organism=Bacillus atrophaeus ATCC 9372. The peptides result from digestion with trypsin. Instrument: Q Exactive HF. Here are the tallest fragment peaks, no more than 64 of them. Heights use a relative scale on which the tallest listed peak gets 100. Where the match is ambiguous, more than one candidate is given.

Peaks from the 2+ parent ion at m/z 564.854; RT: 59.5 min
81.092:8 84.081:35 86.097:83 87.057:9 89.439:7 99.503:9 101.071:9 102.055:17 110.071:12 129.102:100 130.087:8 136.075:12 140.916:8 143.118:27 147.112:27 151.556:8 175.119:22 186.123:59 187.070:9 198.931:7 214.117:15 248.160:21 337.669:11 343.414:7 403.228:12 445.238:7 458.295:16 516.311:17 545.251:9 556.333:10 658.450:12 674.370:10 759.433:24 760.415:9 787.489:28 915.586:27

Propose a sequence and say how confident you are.
NVKELIAITK, 0.99

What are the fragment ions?
imm K-NH3 (84.081), imm L/I (86.097), a1 (87.057), imm E (102.055), y1-H2O (129.102), y1-NH3 (130.087), y1 (147.112), a2 (186.123), b2 (214.117), y2 (248.160), y8²⁺ (458.295), precursor-NH3²⁺ (556.333), y6 (658.450), y7 (787.489), y8 (915.586)

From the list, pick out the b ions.
b2.

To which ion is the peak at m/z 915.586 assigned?
m/z 915.586 represents y8, namely the last 8 residues (KELIAITK), charge 1+.

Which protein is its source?
L-serine dehydratase (BATR1942_05725, A0ABM5LW52), residues 4 to 13.

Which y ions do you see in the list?
y1, y2, y6, y7 and y8.